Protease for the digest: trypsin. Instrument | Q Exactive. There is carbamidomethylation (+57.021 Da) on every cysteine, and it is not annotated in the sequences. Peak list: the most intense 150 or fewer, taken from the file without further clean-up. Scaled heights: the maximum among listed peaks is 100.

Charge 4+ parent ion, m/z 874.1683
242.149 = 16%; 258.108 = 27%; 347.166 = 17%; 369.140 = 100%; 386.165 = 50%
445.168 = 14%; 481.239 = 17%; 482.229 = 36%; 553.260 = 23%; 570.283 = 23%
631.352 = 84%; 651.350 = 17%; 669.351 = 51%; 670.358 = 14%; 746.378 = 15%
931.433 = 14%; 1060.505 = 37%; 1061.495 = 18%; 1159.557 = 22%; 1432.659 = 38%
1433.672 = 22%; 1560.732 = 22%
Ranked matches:
1. QEQLAVTNNDENSTYLIQSWVENADGVKDGR (90%)
Modifications: none
Molecular formula: C147H229N43O56
Precursor error: +1.4 ppm
Bond coverage: 11 of 30
Neutral mass: 3492.644 Da
Ions assigned:
242.149,QL internal
258.108,b2
347.166,y3
369.140,b3-NH3
386.165,b3
445.168,TNND internal
481.239,b4-H2O
482.229,b4-NH3
553.260,b5-NH3
570.283,b5
631.352,y6
651.350,b6-H2O
669.351,b6
670.358,b6 13C
746.378,y7
1060.505,y10
1159.557,y11
1432.659,y13
1433.672,y13 13C
1560.732,y14